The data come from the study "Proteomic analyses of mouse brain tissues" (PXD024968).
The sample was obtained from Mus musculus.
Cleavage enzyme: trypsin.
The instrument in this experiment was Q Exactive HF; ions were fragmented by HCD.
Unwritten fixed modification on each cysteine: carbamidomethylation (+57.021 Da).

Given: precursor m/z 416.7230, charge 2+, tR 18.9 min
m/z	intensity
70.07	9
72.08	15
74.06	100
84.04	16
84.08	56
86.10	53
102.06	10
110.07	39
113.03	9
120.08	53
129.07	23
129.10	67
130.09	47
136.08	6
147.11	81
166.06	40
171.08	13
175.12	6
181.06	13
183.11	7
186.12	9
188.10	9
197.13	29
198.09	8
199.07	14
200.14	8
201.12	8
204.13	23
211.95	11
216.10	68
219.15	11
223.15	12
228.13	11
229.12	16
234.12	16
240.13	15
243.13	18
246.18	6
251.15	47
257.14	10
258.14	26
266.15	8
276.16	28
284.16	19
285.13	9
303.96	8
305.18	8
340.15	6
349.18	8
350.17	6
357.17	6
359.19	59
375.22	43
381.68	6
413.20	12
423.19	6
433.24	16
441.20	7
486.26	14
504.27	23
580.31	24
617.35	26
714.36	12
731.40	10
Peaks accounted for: 147.11 = y1 +K; 276.16 = y2 +E; 375.22 = y3 +V; 504.27 = y4 +E; 617.35 = y5 +L; 731.40 = y6 +N; 216.10 = b2 +TN; 129.10 = y1-H2O; 130.09 = y1-NH3; 258.14 = y2-H2O; 486.26 = y4-H2O; 714.36 = y6-NH3; 198.09 = b2-H2O; 199.07 = b2-NH3; 441.20 = b4-NH3; 74.06 = a1; 188.10 = a2; 200.14 = int(NL-CO); 201.12 = int(EV-CO); 228.13 = int(NL); 229.12 = int(EV); 243.13 = int(LE); 357.17 = int(NLE); 72.08 = immonium V; 84.04 = immonium E-H2O; 84.08 = immonium K-NH3; 86.10 = immonium L/I; 102.06 = immonium E
Shortlist:
1. TNLEVEK, probability 99%
PTMs: none | Molecular formula: C35H61N9O14 | Theoretical neutral mass: 831.4338 Da | Error: -2.8 ppm | Bonds covered: 6 of 6 | Neutral mass: 831.431 Da | Order not shown by the fragments: none